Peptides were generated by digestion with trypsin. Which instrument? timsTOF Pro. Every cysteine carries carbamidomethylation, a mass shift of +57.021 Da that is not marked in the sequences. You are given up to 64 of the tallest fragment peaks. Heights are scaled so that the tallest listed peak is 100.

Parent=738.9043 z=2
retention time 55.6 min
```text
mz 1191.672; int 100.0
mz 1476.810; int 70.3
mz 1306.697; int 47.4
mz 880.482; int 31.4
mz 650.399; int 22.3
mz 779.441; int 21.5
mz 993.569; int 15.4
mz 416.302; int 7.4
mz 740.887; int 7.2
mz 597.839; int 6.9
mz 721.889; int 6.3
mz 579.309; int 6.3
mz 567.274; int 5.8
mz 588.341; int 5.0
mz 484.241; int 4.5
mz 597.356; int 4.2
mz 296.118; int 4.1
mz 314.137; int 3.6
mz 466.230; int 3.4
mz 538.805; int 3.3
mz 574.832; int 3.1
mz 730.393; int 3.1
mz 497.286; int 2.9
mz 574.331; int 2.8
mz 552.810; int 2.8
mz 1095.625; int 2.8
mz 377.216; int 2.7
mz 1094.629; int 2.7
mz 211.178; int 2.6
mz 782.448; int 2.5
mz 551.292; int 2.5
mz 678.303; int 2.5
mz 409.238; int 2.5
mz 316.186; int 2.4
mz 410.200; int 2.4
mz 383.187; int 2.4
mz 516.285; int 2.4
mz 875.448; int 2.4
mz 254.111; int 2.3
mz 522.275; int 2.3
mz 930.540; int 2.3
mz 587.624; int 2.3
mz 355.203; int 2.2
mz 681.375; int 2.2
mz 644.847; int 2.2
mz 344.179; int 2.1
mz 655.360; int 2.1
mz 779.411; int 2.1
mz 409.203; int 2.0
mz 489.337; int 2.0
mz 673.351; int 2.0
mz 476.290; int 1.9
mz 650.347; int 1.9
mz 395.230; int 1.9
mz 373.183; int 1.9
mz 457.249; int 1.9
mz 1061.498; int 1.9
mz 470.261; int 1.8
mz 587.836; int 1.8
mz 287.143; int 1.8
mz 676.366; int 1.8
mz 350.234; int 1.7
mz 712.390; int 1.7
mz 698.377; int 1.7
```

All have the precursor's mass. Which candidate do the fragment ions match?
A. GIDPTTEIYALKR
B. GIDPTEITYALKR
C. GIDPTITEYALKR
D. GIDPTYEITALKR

Answer: C (GIDPTITEYALKR).

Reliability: secure
Annotated peaks: 416.302 = y3; 650.399 = y5; 779.441 = y6; 880.482 = y7; 993.569 = y8; 497.286 = y8^2; 1094.629 = y9; 1191.672 = y10; 1306.697 = y11; 383.187 = b4; 484.241 = b5; 698.377 = b7; 1061.498 = b10; 538.805 = y9-H2O^2; 587.836 = y10-NH3^2; 644.847 = y11-H2O^2; 466.230 = b5-H2O; 579.309 = b6-H2O; 730.393 = precursor-NH3^2; 1476.810 = precursor; 314.137 = int. DPT; 316.186 = int. TIT; 344.179 = int. ITE; 476.290 = int. YALK; 1095.625 = y9 13C